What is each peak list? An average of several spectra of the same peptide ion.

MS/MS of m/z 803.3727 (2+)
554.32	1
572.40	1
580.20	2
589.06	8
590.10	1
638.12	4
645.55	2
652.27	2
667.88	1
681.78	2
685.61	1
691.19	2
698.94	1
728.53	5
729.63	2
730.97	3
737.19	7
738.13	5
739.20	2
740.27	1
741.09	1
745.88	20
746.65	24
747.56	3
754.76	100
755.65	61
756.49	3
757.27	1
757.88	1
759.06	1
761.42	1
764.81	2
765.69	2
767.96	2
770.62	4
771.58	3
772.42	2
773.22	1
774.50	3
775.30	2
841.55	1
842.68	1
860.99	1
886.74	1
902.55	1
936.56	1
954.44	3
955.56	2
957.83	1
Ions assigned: 954.44 -> y8, 746.65 -> y12++, 754.76 -> prec-H3PO4++, 955.56 -> y8 13C
ID: NRS[Phospho]VDIHNELSNK (confidence 0.98)
Formula: C62H105N22O26P
Order taken from the database: R2-D5, I6-K13

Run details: Organism of origin: Plasmodium falciparum. The technique used to fragment the peptides was CID. Fragment masses are of low resolution, good to about 0.5 m/z.